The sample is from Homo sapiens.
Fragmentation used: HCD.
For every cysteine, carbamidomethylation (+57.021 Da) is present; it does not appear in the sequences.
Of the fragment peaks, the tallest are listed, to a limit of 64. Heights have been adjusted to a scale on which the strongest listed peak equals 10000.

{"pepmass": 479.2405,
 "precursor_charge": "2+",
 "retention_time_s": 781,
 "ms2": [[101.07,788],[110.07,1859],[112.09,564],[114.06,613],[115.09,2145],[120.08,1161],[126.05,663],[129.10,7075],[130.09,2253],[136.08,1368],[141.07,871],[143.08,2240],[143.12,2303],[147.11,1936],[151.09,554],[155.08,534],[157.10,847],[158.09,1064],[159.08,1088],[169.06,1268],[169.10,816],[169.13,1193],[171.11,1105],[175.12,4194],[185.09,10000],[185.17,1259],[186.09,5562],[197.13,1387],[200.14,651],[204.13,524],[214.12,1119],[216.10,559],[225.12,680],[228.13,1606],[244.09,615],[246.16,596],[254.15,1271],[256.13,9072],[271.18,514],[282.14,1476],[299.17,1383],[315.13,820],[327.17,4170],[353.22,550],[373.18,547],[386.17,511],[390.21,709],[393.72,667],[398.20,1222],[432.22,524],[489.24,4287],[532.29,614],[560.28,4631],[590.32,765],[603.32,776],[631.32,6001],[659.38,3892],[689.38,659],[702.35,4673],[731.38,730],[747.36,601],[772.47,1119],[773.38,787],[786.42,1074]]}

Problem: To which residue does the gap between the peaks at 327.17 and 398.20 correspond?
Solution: The separation is 71.03, consistent with alanine (A) at residue mass 71.04.

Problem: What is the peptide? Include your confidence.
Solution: {"[+42.0106]-AAAAAAGEGAR": "99%"}

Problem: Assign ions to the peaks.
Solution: 112.09 -> imm(R-NH3), 114.06 -> b(1), 115.09 -> internal-AA-CO, 143.08 -> internal-AA, 157.10 -> a(2), 158.09 -> y(1)-NH3, 175.12 -> y(1), 185.09 -> b(2), 214.12 -> internal-AAA, 228.13 -> a(3), 244.09 -> internal-GEG, 246.16 -> y(2), 256.13 -> b(3), 299.17 -> a(4), 315.13 -> internal-AGEG, 327.17 -> b(4), 398.20 -> b(5), 432.22 -> y(4), 489.24 -> y(5), 631.32 -> y(7), 702.35 -> y(8)

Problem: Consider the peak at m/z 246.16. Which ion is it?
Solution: You are looking at y(2) at m/z 246.16, which corresponds to the last 2 residues (AR), charge 1+.

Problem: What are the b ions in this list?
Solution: b1, b2, b3, b4 and b5.

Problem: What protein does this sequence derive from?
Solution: Magnesium transporter NIPA1 (NIPA1, Q7RTP0), residues 11 to 21.

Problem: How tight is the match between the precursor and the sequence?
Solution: Compared with the calculated m/z (479.2411), the error amounts to -1.2 ppm.